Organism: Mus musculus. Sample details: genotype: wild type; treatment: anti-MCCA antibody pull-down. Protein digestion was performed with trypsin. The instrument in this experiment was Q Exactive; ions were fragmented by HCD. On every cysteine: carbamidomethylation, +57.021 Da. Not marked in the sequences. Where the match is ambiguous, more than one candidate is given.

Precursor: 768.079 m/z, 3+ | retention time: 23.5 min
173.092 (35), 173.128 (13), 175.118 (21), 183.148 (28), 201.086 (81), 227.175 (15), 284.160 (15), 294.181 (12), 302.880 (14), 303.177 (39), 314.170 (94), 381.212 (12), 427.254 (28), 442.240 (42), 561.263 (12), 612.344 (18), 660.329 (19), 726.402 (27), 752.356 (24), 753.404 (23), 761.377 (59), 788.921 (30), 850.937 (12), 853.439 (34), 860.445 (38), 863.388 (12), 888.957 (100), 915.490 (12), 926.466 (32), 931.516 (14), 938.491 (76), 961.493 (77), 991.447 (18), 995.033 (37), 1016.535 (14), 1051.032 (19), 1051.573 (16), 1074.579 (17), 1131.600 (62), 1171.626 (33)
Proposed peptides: no confident match
Observed mass: 2301.215 Da